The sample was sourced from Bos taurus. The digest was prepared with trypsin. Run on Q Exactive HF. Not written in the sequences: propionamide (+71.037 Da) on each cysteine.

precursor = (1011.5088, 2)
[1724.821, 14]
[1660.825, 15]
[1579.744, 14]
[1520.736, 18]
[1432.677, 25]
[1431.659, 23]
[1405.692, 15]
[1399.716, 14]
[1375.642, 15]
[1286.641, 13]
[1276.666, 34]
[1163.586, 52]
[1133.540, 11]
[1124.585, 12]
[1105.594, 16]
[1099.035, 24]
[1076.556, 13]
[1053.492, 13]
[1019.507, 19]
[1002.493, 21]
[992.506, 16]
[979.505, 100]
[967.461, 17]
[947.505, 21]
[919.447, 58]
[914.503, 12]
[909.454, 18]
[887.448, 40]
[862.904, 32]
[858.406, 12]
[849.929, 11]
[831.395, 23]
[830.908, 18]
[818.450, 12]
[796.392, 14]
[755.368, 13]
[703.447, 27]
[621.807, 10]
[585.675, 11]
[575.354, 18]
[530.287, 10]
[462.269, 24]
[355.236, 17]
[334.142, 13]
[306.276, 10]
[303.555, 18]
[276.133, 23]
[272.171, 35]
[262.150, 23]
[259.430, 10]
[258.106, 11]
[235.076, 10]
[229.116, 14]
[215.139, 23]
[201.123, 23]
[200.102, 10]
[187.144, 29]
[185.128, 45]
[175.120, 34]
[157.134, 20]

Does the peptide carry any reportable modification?
Yes. Reportable: oxidation on M5.

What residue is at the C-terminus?
R = arginine.

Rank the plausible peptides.
AILGM(ox)DELSEEDKLTVSR
How sure: almost certain

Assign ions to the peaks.
175.120 y1 +R
262.150 y2 +S
462.269 y4 +TV
575.354 y5 +L
703.447 y6 +K
947.505 y8 +ED
1076.556 y9 +E
1163.586 y10 +S
1276.666 y11 +L
1405.692 y12 +E
1520.736 y13 +D
1724.821 y15 +GM(ox)
862.904 y15(2+)
919.447 y16(2+) +L
185.128 b2 +AI
355.236 b4 +LG
831.395 b15(2+)
830.908 y15-CH4SO(2+)
887.448 y16-CH4SO(2+)
967.461 y17-NH3(2+)
157.134 a2
979.505 precursor-CH4SO(2+)
1002.493 precursor-H2O(2+)
187.144 int(LT-CO)
201.123 int(LS)
215.139 int(LT)

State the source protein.
ATP synthase F(1) complex catalytic subunit beta, mitochondrial (ATP5F1B, P00829), residues 439 to 456 (shared; other genes: 1).